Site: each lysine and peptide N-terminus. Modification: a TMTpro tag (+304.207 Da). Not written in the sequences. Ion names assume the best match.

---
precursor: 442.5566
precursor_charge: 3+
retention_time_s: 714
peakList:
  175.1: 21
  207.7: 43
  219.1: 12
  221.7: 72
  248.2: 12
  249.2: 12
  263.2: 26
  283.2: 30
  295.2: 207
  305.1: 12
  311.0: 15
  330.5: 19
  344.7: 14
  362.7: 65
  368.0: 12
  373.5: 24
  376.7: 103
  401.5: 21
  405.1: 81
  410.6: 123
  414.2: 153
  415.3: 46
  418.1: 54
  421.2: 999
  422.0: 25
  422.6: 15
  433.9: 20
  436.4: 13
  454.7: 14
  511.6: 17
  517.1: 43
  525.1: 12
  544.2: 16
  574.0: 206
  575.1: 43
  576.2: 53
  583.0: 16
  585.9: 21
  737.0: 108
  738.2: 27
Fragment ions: b2²⁺ at 295.2, y5 at 574.0, a1 at 414.2, y6 at 737.0, b3²⁺ at 376.7, b4²⁺ at 405.1, b1²⁺ at 221.7, y3 at 418.1, b7²⁺ at 576.2, y4 at 517.1, y5 M+1 at 575.1, y1 at 175.1
Potential peptides: {"HM(+15.99)YGVNER": "99%"}
Precursor error: -2.9 ppm
Explained intensity: 40%
Backbone bonds with an ion: 6 of 7
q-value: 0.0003
Observed mass: 1324.648 Da

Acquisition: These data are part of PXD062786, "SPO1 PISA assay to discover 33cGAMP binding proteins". This one is from Bacillus phage SPO1. Sample details: material: phage-infected cell lysate; extract: soluble protein after heat treatment (PISA); multiplexed conditions: buffer control, 3′3′-cGAMP 200 µM, 3′3′-cGG 200 µM; heat gradient 48–58 °C. Proteins were proteolysed with trypsin. Measured on Orbitrap Eclipse (CID). The fragment scans are low resolution (about ±0.5 m/z).